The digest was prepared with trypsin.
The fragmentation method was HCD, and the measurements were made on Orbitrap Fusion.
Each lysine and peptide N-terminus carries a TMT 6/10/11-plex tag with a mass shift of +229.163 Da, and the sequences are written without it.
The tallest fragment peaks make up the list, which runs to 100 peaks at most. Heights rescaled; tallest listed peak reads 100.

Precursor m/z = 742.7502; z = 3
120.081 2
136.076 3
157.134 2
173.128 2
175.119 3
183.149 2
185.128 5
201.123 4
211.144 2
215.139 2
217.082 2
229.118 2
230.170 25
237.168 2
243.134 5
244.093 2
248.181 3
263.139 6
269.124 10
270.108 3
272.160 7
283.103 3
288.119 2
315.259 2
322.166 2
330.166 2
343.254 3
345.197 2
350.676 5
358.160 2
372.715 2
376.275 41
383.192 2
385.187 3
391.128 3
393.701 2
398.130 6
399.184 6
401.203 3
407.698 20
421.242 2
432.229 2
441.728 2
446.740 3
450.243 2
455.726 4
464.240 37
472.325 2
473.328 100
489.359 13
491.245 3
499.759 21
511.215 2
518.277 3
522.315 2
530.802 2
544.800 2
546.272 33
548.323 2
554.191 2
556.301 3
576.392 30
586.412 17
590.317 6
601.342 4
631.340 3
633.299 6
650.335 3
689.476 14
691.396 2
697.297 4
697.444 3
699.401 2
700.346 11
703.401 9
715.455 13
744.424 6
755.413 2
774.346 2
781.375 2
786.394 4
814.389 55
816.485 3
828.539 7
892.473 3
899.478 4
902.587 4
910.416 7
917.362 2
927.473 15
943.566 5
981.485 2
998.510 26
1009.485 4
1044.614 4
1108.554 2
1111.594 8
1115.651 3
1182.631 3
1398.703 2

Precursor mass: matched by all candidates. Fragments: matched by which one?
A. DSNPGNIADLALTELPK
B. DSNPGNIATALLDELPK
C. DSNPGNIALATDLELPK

Pick C, DSNPGNIALATDLELPK. Looking at matched b and y ions, we get 12 for A, 13 for B and 19 for C.

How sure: 99%
Peak labels: 376.275 y1; 473.328 y2; 237.168 y2^2+; 586.412 y3; 715.455 y4; 828.539 y5; 943.566 y6; 1044.614 y7; 1115.651 y8; 345.197 b1; 432.229 b2; 546.272 b3; 700.346 b5; 814.389 b6; 927.473 b7; 998.510 b8; 1111.594 b9; 1182.631 b10; 1398.703 b12; 697.444 y4-H2O; 981.485 b8-NH3; 518.277 a3; 786.394 a6; 899.478 a7; 157.134 int. IA-CO; 183.149 int. LP-CO; 185.128 int. IA; 201.123 int. DL-CO; 211.144 int. LP; 215.139 int. LE-CO; 217.082 int. TD; 229.118 int. DL; 243.134 int. LE; 269.124 int. NPG; 270.108 int. ATD-H2O; 288.119 int. ATD; 330.166 int. TDL; 358.160 int. DLE; 401.203 int. LATD; 230.170 tag ion